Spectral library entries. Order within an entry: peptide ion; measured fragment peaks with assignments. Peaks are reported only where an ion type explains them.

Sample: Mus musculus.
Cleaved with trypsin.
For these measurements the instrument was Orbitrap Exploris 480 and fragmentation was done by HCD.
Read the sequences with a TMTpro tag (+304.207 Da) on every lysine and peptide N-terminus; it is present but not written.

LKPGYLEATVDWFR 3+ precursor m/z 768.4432
120.081	12	F immonium
136.076	7	Y immonium
158.093	6	y1-NH3
159.092	16	W immonium
175.119	35	y1
305.161	9	y2-NH3
305.214	28	whole tag
318.145	6	int. PGY
322.187	5	y2
390.304	14	a1
418.298	32	b1
425.804	15	b2^2+
491.241	5	y3-NH3
502.841	6	b4^2+
508.267	100	y3
560.273	5	y9-NH3^2+
584.375	10	b5^2+
606.268	4	y4-NH3
623.295	7	y4
631.310	5	int. PGYLEA
640.916	8	b6^2+
705.437	9	b7^2+
740.956	5	b8^2+
782.474	6	b9-H2O^2+
791.481	7	b9^2+
823.411	5	y6
894.448	25	y7
898.529	7	b11^2+
943.514	7	y13^2+
1023.491	13	y8
1136.574	9	y9
1299.638	6	y10
1356.661	8	y11
1436.692	4	y12-NH3
1453.713	63	y12
Estimated probability: 99%

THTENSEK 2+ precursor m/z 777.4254
110.072	28	H immonium
239.114	19	int. HT
305.215	74	whole tag
378.267	27	a1
406.263	92	b1
451.321	100	y1
515.327	29	a2
525.311	8	b2-H2O
543.323	91	b2
574.798	14	y7^2+
580.364	32	y2
616.374	21	a3
626.359	17	b3-H2O
644.371	37	b3
667.396	41	y3
745.416	18	a4
755.402	18	b4-H2O
764.411	18	y4-NH3
768.422	22	precursor-H2O^2+
773.413	58	b4
781.439	65	y4
887.457	48	b5
892.474	13	y5-H2O
910.485	61	y5
956.478	16	b6-H2O
974.487	20	b6
1011.531	77	y6
1085.516	19	b7-H2O
1103.530	30	b7
1130.576	15	y7-H2O
1148.590	50	y7
Estimated probability: 99%

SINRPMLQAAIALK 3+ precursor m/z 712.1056
305.214	57	whole tag
392.247	19	b1
428.255	20	b5-NH3^2+
451.320	100	y1
505.331	14	b2
564.405	36	y2
622.860	28	b8^2+
635.443	47	y3
658.379	49	b9^2+
693.897	100	b10^2+
748.528	20	y4
750.439	43	b11^2+
758.449	32	b4-NH3
785.958	51	b12^2+
819.563	10	y5
842.500	11	b13^2+
986.544	20	b6-NH3
1358.792	18	a10
1386.788	16	b10
1471.876	36	a11
1499.872	19	b11
1542.914	23	a12
1570.911	14	b12
Estimated probability: 99%